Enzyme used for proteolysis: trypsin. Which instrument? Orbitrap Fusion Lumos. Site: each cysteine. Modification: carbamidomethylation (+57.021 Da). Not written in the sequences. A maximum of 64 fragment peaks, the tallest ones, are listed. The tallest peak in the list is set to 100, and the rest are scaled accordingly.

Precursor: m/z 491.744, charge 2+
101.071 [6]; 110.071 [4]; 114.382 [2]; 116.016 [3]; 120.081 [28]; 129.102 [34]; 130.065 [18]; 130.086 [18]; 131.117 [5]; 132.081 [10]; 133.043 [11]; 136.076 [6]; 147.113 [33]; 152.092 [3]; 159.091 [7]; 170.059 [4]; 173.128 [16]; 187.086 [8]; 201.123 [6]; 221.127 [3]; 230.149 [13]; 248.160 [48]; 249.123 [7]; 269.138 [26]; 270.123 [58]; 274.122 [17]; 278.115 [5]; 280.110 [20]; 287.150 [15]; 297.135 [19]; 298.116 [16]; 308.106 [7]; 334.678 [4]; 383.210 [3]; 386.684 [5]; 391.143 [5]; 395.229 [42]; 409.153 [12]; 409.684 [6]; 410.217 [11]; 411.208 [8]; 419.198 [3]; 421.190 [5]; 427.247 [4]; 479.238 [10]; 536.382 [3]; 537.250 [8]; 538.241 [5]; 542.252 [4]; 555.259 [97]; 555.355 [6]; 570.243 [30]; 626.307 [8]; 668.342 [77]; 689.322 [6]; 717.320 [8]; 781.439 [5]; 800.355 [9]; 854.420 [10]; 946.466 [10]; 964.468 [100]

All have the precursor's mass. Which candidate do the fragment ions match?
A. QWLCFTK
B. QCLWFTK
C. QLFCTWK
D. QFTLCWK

Option A, QWLCFTK.

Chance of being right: 99%
Interpreted peaks: 101.071 (a1); 120.081 (imm F); 129.102 (y1-H2O); 130.086 (y1-NH3); 133.043 (imm C(cam)); 147.113 (y1); 159.091 (imm W); 221.127 (int. FT-CO); 230.149 (y2-H2O); 248.160 (y2); 249.123 (int. FT); 274.122 (int. LC); 280.110 (int. CF-CO); 287.150 (a2); 297.135 (b2-H2O); 298.116 (b2-NH3); 308.106 (int. CF); 334.678 (y5++); 391.143 (int. CFT-H2O); 395.229 (y3); 409.153 (int. CFT); 410.217 (b3-H2O); 419.198 (y6-NH3++); 421.190 (int. LCF); 537.250 (y4-H2O); 555.259 (y4); 570.243 (b4-H2O); 668.342 (y5); 717.320 (b5-H2O); 854.420 (y6)